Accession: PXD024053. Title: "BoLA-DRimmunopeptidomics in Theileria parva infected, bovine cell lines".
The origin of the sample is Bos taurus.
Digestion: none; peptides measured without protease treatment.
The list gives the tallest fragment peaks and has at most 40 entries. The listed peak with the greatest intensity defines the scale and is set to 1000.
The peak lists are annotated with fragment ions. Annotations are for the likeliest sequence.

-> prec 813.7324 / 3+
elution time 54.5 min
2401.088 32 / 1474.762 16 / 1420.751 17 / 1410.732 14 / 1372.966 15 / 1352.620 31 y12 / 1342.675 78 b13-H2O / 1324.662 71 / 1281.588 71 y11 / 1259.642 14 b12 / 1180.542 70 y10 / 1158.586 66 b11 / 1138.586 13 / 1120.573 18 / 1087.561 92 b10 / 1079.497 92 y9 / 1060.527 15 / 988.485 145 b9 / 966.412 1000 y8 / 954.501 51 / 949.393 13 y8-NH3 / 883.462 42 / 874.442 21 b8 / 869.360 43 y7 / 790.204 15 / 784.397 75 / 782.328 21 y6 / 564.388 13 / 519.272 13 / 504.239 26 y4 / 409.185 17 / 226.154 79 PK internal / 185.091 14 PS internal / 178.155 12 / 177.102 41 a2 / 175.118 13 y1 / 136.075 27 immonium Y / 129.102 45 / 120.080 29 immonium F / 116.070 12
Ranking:
* GFPKPPSYNVATTLPSYDEAER, probability 99%
Mods: none | Monoisotopic mass: 2438.1754 Da | Error: -0.0 ppm | Bonds covered: 11 of 21 | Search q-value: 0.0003 | Protein: Nedd4 family interacting protein 1 (NDFIP1, A0A3Q1MAX3) | Location: 69-90 | Taxon: Bos taurus | Measured neutral mass: 2438.175 Da | Order not fixed by the main ion series: G1-Y8, Y17-D18, E19-E21